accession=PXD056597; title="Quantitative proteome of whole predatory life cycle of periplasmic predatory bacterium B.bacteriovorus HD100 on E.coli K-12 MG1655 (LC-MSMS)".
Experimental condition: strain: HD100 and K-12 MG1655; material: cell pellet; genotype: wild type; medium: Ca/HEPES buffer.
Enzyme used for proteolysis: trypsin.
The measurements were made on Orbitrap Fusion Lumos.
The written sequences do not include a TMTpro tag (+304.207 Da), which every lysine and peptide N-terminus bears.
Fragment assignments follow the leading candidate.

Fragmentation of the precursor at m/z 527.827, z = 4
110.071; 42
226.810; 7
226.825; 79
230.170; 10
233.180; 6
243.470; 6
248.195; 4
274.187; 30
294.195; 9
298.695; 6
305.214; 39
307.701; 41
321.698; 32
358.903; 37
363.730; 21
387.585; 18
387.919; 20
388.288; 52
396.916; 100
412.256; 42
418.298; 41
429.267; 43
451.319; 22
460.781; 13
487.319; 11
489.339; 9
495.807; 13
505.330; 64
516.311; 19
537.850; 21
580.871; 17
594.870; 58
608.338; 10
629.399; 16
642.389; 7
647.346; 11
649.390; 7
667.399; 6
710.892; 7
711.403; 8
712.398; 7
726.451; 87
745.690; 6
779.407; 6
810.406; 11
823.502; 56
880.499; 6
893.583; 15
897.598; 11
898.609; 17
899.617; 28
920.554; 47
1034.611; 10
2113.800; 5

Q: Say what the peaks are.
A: 274.187 is y2 +VR | 516.311 is y4 +LE | 629.399 is y5 +L | 726.451 is y6 +P | 363.730 is y6²⁺ | 823.502 is y7 +P | 412.256 is y7²⁺ | 920.554 is y8 +P | 460.781 is y8²⁺ | 418.298 is b1 +L | 505.330 is b2 +S | 642.389 is b3 +H | 321.698 is b3²⁺ | 537.850 is b4²⁺ +K | 358.903 is b4³⁺ | 594.870 is b5²⁺ +N | 396.916 is b5³⁺ | 429.267 is b6³⁺ +P | 487.319 is b2-H2O | 649.390 is int(PPLLEV) | 110.071 is imm H | 305.214 is intact tag

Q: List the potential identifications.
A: LSHKNPPPLLEVR
Posterior probability: 99%
Runners-up: none